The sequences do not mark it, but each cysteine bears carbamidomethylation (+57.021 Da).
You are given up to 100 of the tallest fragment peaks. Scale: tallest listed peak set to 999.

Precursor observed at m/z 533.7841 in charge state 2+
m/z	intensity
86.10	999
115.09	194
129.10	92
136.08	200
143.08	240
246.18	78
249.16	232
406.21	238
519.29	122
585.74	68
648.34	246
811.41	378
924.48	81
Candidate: AALYEICVK
Confidence in the match: near certain, 99%
Modified residues: only the fixed ones
Calculated monoisotopic mass: 1065.5529 Da
Matched intensity: 91%
Backbone bonds with an ion: 6 of 8
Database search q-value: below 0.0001
Annotated peaks: 246.18 (y2 +VK) | 406.21 (y3 +C) | 519.29 (y4 +I) | 648.34 (y5 +E) | 811.41 (y6 +Y) | 924.48 (y7 +L) | 143.08 (b2 +AA) | 129.10 (y1-H2O) | 115.09 (a2) | 86.10 (imm L/I) | 136.08 (imm Y)

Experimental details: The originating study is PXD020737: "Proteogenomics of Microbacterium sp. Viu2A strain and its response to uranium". The sample under study is from Microbacterium sp. Recorded for this sample: strain: Viu2A. Digested with trypsin. Which instrument? Q Exactive HF.